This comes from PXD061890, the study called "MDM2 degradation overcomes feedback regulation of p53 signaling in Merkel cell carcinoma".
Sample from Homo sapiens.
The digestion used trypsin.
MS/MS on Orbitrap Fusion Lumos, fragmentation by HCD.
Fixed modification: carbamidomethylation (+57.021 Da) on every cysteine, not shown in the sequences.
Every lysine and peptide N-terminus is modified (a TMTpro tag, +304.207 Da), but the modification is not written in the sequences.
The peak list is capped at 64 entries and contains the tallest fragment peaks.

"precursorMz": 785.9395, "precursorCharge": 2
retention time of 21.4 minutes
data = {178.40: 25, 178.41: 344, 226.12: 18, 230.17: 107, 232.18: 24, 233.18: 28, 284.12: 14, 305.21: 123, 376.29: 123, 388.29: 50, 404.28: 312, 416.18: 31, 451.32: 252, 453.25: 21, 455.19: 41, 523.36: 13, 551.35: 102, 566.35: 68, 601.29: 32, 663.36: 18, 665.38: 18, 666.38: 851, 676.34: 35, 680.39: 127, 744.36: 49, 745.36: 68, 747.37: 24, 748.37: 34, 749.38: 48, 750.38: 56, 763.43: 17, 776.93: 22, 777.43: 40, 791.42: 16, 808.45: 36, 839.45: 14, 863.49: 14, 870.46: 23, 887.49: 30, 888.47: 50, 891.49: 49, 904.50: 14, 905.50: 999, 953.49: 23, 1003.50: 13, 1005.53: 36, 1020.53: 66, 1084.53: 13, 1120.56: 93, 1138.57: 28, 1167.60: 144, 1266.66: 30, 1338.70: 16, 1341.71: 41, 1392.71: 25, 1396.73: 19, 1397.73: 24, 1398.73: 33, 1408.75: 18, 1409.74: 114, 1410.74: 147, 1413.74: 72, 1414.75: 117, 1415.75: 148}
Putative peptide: VFDPQNDK, probability 99%
PTMs: only the fixed ones; Theoretical neutral mass: 1569.8648 Da; Matched intensity: 66%; Backbone bonds with an ion: 7 of 7; Protein match: Actin-related protein 2/3 complex subunit 3 (ARPC3, O15145); Protein positions: 148-155; Species: Homo sapiens; Neutral mass: 1569.864 Da; Residues whose order the peaks leave open: none
Assigned peaks: y5 905.50, b3 666.38, b1 404.28, y1 451.32, y7 1167.60, y3 680.39, intact tag 305.21, a1 376.29, b2 551.35, b7 1120.56, y2 566.35, y6 1020.53, y5-NH3 888.47, b5 891.49, internal-DPQN 455.19, parent-NH3(2+) 777.43, b6 1005.53, y4 808.45, y5-H2O 887.49, parent-H2O(2+) 776.93, y5(2+) 453.25, y3-NH3 663.36, internal-PQ 226.12, b4 763.43, y4-NH3 791.42, a5 863.49, y6-NH3 1003.50, a2 523.36